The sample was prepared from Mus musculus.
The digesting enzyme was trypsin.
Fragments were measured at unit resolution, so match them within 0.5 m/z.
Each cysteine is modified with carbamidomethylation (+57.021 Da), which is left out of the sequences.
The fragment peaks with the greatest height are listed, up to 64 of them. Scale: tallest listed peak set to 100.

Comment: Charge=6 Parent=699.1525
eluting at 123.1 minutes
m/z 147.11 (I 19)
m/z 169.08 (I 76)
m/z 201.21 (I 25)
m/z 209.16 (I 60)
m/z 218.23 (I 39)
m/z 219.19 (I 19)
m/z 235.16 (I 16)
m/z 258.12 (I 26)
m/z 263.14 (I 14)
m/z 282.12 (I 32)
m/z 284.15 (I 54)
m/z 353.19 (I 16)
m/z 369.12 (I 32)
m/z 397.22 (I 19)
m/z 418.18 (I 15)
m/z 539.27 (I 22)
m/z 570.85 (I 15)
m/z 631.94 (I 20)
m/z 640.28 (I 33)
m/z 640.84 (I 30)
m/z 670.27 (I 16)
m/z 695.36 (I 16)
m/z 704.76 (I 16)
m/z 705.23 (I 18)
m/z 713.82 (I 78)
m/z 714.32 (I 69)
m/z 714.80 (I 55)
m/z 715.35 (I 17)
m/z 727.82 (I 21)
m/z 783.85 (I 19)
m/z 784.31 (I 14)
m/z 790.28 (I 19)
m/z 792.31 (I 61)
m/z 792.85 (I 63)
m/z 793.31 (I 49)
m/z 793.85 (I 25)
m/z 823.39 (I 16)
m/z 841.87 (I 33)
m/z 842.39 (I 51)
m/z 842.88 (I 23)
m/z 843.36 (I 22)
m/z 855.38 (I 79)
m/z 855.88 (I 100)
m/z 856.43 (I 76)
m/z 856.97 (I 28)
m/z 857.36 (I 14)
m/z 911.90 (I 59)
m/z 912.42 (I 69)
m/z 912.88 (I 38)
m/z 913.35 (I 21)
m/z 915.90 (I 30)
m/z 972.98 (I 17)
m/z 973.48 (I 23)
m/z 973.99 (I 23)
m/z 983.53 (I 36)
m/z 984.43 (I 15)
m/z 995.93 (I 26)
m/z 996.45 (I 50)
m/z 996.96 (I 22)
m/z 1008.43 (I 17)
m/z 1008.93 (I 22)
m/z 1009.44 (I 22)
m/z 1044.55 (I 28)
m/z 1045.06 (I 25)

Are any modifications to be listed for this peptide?
Reportable modification: yes; oxidation on M12.

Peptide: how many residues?
37 residues.

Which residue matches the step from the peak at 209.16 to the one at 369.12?
It works out to 159.96, which fits cysteine (C) with carbamidomethylation (residue mass 160.03).

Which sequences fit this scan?
AHCLSEVEHDTM(ox)PADLPAIAADFVEDQEVCKNYAEAK [99%]

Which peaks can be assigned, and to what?
147.11 -> y1; 201.21 -> y2-17; 209.16 -> b2; 218.23 -> y2; 369.12 -> b3; 418.18 -> y4; 640.28 -> b11^2+; 695.36 -> y6; 713.82 -> b12^2+; 790.28 -> y21^3+; 823.39 -> y7; 855.38 -> b15^2+; 911.90 -> b16^2+; 972.98 -> y16^2+; 983.53 -> y8; 984.43 -> y8 M+1; 995.93 -> b18^2+

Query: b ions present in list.
b2, b3, b11, b12, b15, b16 and b18.

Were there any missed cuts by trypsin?
Missed sites: 1, after K31.

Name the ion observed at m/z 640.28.
m/z: 640.28 | Ion: b11^2+ | Description: the first 11 residues (AHCLSEVEHDT), charge 2+